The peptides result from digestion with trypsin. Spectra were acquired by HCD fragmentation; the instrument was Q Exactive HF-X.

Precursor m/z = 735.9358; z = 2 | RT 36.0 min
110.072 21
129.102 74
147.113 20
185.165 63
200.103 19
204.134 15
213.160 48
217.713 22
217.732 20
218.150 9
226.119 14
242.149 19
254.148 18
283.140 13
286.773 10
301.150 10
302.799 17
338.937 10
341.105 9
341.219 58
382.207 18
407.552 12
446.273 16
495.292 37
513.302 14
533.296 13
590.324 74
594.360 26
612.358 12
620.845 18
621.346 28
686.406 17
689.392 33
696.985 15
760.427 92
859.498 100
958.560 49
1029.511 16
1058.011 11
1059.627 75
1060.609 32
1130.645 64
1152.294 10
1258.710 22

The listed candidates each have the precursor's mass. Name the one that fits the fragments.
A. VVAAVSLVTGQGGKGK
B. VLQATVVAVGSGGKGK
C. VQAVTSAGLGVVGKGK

(B)
b and y ions matched to peaks: 6 for A, 16 for B and 3 for C.

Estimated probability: 99%
Assigned peaks: {"y1-H2O": 129.102, "y1": 147.113, "a2": 185.165, "int QA": 200.103, "y2": 204.134, "b2": 213.160, "int LQ": 242.149, "int QAT-H2O": 283.140, "int QAT": 301.150, "b3": 341.219, "y5": 446.273, "b5-H2O": 495.292, "b5": 513.302, "y6": 533.296, "y7": 590.324, "b6-H2O": 594.360, "y14-H2O++": 620.845, "y14-NH3++": 621.346, "y15++": 686.406, "y8": 689.392, "y9": 760.427, "y10": 859.498, "y11": 958.560, "y12": 1059.627, "y13": 1130.645, "y14": 1258.710}